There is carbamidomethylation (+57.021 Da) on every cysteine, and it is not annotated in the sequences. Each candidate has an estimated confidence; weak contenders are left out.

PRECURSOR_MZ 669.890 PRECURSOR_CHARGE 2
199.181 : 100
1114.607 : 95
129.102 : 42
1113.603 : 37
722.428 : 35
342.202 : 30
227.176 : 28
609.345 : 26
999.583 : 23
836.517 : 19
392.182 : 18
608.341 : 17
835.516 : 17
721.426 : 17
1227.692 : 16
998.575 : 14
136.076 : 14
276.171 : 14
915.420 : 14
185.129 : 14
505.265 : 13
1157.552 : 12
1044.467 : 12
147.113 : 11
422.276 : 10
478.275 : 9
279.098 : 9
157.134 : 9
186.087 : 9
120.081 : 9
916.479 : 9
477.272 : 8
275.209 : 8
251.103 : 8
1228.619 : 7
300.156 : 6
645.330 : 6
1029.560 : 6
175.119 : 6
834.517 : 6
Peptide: IIDYIIGEFKK
How sure: 50%
Alternative assignments: IIDYLIGEFKK 50%
Peaks accounted for, assuming the first: 147.11: y1 +K | 275.21: y2 +K | 422.28: y3 +F | 608.34: y5 +GE | 721.43: y6 +I | 834.52: y7 +I | 227.18: b2 +II | 342.20: b3 +D | 505.27: b4 +Y | 129.10: y1-18 | 199.18: a2 | 477.27: a4 | 300.16: int. IGE | 392.18: int. IDY | 120.08: imm. F | 136.08: imm. Y

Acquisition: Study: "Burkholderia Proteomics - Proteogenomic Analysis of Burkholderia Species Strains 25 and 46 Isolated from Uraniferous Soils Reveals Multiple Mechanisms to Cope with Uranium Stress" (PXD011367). The sample analysed here came from Burkholderia sp. H5.7(2011). The sample: strain: SRS-46; genome: SAMN08567954; material: cells; treatment: untreated (no uranium); dose: 0 µM uranium; time: 1 day; medium: 4 M medium with 0.04% yeast extract. Enzyme: trypsin. Analysis was carried out on Q Exactive.